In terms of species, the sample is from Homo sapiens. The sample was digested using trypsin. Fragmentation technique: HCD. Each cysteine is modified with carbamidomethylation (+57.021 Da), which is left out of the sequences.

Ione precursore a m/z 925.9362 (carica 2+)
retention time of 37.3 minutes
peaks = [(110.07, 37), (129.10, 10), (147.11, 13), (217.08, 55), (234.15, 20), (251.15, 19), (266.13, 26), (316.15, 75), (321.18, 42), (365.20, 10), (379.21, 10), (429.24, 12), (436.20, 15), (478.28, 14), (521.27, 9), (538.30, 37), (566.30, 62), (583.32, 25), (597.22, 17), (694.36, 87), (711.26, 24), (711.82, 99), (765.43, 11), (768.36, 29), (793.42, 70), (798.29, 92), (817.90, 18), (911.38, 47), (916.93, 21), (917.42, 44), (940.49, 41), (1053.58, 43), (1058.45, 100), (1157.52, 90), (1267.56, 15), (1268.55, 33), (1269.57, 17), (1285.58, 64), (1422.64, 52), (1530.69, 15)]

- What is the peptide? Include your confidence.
  SEVLHQVFISN[+0.9840]CDSSK
Confidence in the match: 0.99
Lower-ranked matches: none in contention

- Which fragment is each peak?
  immonium H	110.07
y1-H2O	129.10
y1	147.11
b2	217.08
y2	234.15
int. LH	251.15
int. HQ	266.13
b3	316.15
y3	321.18
int. HQV	365.20
int. LHQ	379.21
b4	429.24
y4	436.20
int. VLHQ	478.28
a5	538.30
b5	566.30
b6	694.36
y6	711.26
y12++	711.82
a7	765.43
y13++	768.36
b7	793.42
y7	798.29
y14++	817.90
y8	911.38
p-H2O++	916.93
p-NH3++	917.42
b8	940.49
b9	1053.58
y9	1058.45
y10	1157.52
y11-H2O	1267.56
y11-NH3	1268.55
y11	1285.58
y12	1422.64
b13	1530.69

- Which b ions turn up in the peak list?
  b2, b3, b4, b5, b6, b7, b8, b9 and b13.

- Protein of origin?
  N-acetylgalactosaminyltransferase 7 (GALNT7, Q86SF2), residues 629 to 644.

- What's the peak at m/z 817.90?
  The peak at m/z 817.90 belongs to y14++, i.e. the last 14 residues (VLHQVFISNCDSSK), charge 2+.

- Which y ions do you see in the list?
  y1, y2, y3, y4, y6, y7, y8, y9, y10, y11, y12, y13 and y14.